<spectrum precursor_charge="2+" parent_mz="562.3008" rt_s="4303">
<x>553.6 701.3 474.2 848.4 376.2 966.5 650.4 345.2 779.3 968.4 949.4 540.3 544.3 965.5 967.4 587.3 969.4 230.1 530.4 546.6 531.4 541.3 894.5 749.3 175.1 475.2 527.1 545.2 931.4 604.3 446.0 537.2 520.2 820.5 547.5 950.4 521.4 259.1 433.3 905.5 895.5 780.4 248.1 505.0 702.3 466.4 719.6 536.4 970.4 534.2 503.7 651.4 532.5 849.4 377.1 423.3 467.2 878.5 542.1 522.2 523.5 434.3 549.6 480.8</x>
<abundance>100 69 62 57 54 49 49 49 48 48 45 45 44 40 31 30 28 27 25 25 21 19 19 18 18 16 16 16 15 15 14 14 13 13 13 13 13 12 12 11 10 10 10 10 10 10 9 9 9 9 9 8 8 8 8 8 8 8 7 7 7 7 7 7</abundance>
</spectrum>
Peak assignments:
y1 +R: 175.1
y3 +FT: 423.3
y4 +N: 537.2
y5 +I: 650.4
y6 +E: 779.3
b1 +(tmt)-D: 345.2
b2 +E: 474.2
b3 +I: 587.3
b4 +N: 701.3
b5 +F: 848.4
b6 +T: 949.4
y2-NH3: 259.1
y4-NH3: 520.2
b6-H2O: 931.4
precursor-H2O++: 553.6
b2 isotope: 475.2
y5 isotope: 651.4
b4 isotope: 702.3
y6 isotope: 780.4
b5 isotope: 849.4
b6 isotope: 950.4
Plausible peptides:
1. (tmt)-DEINFTR, high
Mods: a TMT 6/10/11-plex tag on the N-terminus; Elemental formula: C46[13C]4H79N12[15N]O16; Calculated monoisotopic mass: 1122.5872 Da; Precursor error: -0.2 ppm; From protein: Keratin, type II cytoskeletal 4 (Krt4, P07744); Position in protein: 276-282

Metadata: Biological source: Mus musculus. Cleaved with trypsin. Peptides were fragmented with CID and the spectra were recorded on Orbitrap Fusion Lumos. Fragments were measured at unit resolution, so match them within 0.5 m/z.